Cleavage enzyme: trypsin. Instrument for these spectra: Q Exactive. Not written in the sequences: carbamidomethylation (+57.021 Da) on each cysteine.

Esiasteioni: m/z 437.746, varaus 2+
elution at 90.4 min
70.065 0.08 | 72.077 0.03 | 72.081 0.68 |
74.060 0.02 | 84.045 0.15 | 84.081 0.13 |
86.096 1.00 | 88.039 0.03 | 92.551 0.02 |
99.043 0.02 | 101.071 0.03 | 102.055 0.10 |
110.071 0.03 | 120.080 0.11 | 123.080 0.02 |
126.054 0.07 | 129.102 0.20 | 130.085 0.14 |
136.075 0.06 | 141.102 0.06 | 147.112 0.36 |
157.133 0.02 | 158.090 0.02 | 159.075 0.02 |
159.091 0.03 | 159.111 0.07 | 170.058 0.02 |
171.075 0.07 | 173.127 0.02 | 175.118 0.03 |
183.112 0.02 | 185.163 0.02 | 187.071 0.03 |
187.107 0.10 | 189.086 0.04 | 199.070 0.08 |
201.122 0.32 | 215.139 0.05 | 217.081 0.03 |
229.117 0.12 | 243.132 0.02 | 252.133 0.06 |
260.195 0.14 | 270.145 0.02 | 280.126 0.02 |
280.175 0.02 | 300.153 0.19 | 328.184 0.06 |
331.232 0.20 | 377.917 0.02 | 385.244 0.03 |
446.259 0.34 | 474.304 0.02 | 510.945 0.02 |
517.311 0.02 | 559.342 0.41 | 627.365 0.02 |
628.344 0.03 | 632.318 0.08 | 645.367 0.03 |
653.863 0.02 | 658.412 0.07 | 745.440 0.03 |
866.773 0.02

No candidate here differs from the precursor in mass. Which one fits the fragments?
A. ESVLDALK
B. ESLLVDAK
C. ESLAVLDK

Result: A, ESVLDALK. Ion matches (b and y): 9 for A, 4 for B and 4 for C.

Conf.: 99%
Peaks accounted for: immonium V (72.081) | immonium E-H2O (84.045) | immonium K-NH3 (84.081) | immonium L/I (86.096) | immonium D (88.039) | a1+ (102.055) | y1-H2O+ (129.102) | y1-NH3+ (130.085) | y1+ (147.112) | int DA-CO (159.075) | int SV-CO (159.111) | int DA (187.071) | int SV (187.107) | a2+ (189.086) | b2-H2O+ (199.070) | int LD-CO (201.122) | b2+ (217.081) | int LD (229.117) | y2+ (260.195) | y5++ (280.175) | int LDA (300.153) | int VLD (328.184) | y3+ (331.232) | y4+ (446.259) | y5+ (559.342) | y6+ (658.412) | y7+ (745.440)